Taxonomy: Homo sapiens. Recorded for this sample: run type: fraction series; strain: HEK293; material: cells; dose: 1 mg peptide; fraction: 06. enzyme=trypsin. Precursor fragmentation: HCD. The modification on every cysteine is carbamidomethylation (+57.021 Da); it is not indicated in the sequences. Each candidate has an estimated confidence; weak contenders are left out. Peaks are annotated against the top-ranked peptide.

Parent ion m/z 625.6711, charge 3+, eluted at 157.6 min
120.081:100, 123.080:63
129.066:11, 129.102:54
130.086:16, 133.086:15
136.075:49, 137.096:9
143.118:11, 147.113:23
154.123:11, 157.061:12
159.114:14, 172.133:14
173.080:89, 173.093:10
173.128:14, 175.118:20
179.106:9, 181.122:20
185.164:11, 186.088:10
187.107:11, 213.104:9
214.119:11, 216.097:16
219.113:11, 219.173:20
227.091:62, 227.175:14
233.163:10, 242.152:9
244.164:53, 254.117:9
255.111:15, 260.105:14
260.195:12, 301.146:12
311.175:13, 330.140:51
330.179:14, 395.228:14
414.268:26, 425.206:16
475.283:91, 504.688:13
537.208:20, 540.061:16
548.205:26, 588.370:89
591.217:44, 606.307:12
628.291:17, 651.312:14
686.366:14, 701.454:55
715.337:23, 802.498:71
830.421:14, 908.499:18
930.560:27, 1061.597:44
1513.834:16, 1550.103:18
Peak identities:
ion	m/z
y1	147.113
y2	260.195
y4	475.283
y5	588.370
y6	701.454
y7	802.498
y8	930.560
y9	1061.597
b3	330.140
b7	715.337
y1-H2O	129.102
y1-NH3	130.086
Peptide matches:
- NSQLANSVMQTLLSQLK [0.99]
Mods: none
Explained intensity: 34%
Measured neutral mass: 1873.991 Da